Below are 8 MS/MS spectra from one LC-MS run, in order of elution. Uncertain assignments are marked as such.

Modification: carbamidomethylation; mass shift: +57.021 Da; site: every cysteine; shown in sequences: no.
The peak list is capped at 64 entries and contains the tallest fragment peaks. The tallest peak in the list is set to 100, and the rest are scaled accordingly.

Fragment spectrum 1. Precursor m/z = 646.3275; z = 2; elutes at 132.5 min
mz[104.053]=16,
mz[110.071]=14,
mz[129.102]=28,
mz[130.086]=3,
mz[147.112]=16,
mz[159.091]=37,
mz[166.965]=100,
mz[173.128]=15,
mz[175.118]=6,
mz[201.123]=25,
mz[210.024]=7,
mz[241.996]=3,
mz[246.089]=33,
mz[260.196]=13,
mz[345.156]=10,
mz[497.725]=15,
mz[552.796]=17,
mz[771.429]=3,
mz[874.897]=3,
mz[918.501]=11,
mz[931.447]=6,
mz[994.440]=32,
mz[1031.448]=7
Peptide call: ADWFERPELK with an M+1 precursor (confidence 99%)
Theoretical neutral mass: 1289.6404 Da; Share of listed intensity explained: 34%; Bonds covered: 5 of 9
Ion assignments: 159.091 is Imm-W, 129.102 is y1-18, 552.796 is y8^2, 147.112 is y1, 260.196 is y2, 918.501 is y7, 345.156 is a3, 1031.448 is b8, 130.086 is y1-17, 771.429 is y6

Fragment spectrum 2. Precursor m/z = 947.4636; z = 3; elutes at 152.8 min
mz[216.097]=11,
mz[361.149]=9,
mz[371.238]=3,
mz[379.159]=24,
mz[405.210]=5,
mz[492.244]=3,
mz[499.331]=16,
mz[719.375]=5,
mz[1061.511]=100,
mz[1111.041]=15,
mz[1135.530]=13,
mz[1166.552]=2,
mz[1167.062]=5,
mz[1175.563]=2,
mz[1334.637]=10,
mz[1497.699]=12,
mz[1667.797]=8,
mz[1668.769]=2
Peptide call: NTYLQVPASAQGLYAQGYDDADKPVR (confidence 90%)
Theoretical neutral mass: 2839.3777 Da; Precursor error: -3.1 ppm; Share of listed intensity explained: 98%; Bonds covered: 11 of 25
Ion assignments: 1061.511 is y20^2, 379.159 is b3, 499.331 is y4, 1111.041 is y21^2, 1135.530 is y10, 1497.699 is y13, 216.097 is b2, 1334.637 is y12, 361.149 is b3-18, 1667.797 is y15, 719.375 is b6, 1167.062 is y22-17^2 iso1, 405.210 is internal YLQ, 492.244 is b4, 371.238 is y3, 1166.552 is y22-17^2

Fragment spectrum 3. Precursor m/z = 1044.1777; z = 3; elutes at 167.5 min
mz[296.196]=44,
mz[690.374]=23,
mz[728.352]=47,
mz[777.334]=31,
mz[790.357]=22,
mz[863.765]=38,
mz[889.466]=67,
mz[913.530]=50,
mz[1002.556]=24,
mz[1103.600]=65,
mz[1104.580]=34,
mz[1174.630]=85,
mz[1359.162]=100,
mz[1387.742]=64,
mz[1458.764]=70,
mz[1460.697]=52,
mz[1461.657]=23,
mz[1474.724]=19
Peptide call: DVSATSM(ox)KGNYNEASVAGGVATLQASVTGAAGK with an M+2 precursor (confidence 55%)
Ion assignments: 1174.630 is y13, 1458.764 is y17, 889.466 is y10, 1103.600 is y12, 1387.742 is y16, 777.334 is b15-18^2, 1002.556 is y11, 690.374 is y8

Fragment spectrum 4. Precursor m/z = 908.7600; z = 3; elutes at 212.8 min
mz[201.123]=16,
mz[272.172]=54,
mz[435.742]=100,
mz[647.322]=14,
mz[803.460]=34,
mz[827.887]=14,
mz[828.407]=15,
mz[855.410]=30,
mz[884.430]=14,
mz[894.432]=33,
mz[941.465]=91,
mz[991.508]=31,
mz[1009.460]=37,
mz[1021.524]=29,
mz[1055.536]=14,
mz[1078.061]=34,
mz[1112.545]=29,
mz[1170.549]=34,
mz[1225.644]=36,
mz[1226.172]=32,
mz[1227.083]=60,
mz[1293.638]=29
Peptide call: AAQ(deam)NDDQVNIDFVGKVDGEAFAGGSAK (confidence 20%) or AAQN(deam)DDQVNIDFVGKVDGEAFAGGSAK (confidence 10%) or AAQNDDQ(deam)VNIDFVGKVDGEAFAGGSAK (confidence 10%) or AAQNDDQVN(deam)IDFVGKVDGEAFAGGSAK (confidence 5%)
Ion assignments under the best match: 941.465 is y19^2, 1227.083 is y24^2, 1009.460 is y11, 894.432 is y10, 1293.638 is y14, 1112.545 is y22^2, 201.123 is y2-17, 647.322 is y14^2

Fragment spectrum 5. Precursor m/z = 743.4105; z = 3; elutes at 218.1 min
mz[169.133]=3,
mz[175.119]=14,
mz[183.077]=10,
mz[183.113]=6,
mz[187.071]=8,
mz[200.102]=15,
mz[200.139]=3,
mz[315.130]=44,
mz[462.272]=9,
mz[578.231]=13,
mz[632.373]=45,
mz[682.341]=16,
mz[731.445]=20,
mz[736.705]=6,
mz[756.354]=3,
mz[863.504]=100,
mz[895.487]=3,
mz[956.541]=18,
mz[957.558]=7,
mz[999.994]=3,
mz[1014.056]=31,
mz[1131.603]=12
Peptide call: AQDWPQLTIVRPSFLLGER with an M+2 precursor (confidence 60%)
Ion assignments: 863.504 is y15^2, 315.130 is b3, 1014.056 is y17^2, 956.541 is y16^2, 200.102 is b2, 175.119 is y1, 183.077 is b2-17, 187.071 is internal GE

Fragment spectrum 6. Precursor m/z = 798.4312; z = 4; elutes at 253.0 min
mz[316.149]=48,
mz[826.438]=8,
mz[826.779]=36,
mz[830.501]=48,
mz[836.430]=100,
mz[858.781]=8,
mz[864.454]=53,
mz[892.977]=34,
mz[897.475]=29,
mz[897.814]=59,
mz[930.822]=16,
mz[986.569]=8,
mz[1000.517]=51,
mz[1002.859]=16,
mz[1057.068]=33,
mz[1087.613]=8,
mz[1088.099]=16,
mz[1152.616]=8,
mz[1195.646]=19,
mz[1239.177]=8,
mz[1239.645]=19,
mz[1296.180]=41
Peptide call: LASEVVNSSEAMNLLKTESDKIGSVLDVIK with an M+1 precursor (confidence 60%)
Ion assignments: 897.814 is y25^3 iso1, 864.454 is y24^3, 316.149 is internal SEV, 830.501 is y8, 1296.180 is y24^2, 826.779 is y23^3 iso1, 897.475 is y25^3, 1195.646 is y22^2, 826.438 is y23^3, 1239.177 is y23^2, 986.569 is y18^2, 1087.613 is y20^2

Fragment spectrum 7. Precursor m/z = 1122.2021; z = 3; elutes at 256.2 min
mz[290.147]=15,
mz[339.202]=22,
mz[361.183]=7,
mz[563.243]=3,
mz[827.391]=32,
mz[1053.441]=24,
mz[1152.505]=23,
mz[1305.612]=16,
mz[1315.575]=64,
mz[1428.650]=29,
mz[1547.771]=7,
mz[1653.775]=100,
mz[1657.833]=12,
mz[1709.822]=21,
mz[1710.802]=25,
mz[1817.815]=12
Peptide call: AFAAGADIKEMAELQYPQIYVDDLFSDADR with an M+2 precursor (confidence 90%)
Theoretical neutral mass: 3361.5813 Da; Share of listed intensity explained: 86%; Bonds covered: 9 of 29
Ion assignments: 1653.775 is y14, 1315.575 is y11, 827.391 is y14^2, 1428.650 is y12, 1053.441 is y9, 1152.505 is y10, 339.202 is internal PQI, 1709.822 is b16, 1305.612 is b13, 290.147 is b3, 361.183 is b4, 563.243 is y5

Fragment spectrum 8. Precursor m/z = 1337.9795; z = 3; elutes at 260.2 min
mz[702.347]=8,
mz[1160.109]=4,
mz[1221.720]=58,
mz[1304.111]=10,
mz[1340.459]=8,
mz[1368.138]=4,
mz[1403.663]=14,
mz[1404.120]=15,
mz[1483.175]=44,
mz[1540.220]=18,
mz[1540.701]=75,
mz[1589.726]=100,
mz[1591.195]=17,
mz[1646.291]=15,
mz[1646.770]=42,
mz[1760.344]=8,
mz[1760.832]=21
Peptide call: VSAAYNLIVDSAAEYTADTALAGLEAAYARDESDEFVK with an M+2 precursor (confidence 50%) or VSAAYN(deam)LIVDSAAEYTADTALAGLEAAYARDESDEFVK with an M+1 precursor (confidence 10%)
Ion assignments under the best match: 1589.726 is y30^2, 1540.220 is y29^2, 1646.291 is y31^2, 1403.663 is y26^2, 702.347 is b7-17, 1368.138 is y25^2

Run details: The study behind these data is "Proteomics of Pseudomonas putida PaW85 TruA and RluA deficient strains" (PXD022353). This sample is of Pseudomonas putida KT2440 origin. Experimental condition: strain: PaW85 (KT2440 isogenic); material: whole cells; genotype: rluA deletion; medium: M9 glucose + casamino acids; time: mid-log phase. The digestion used trypsin. Measured on LTQ Orbitrap XL.